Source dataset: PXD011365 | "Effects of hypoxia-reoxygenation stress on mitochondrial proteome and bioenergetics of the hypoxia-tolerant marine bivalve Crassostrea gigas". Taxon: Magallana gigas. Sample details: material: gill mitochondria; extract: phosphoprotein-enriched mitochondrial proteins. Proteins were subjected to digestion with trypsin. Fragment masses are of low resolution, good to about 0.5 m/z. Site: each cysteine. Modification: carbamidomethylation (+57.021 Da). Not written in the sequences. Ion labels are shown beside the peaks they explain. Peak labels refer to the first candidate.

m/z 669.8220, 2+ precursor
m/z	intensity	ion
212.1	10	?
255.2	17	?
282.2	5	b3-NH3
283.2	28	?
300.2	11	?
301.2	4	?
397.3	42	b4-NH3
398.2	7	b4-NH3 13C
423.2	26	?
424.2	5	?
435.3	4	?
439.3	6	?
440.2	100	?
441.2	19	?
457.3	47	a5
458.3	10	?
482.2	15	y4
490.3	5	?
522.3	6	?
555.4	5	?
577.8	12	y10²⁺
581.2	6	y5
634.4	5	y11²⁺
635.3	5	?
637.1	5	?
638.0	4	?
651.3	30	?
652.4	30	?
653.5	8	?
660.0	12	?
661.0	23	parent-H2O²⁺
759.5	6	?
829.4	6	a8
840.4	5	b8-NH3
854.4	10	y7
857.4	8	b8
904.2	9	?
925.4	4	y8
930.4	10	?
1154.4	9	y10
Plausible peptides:
  AINDACLVYDGK 99%
Modified residues: only the fixed ones
Formula: C57H91N15O20S
Calculated mass: 1337.6286 Da
Precursor mass error: +0.7 ppm
Bond coverage: 6 of 11
Observed mass: 1337.629 Da
Order taken from the database: N3-D4, C6-L7, Y9-K12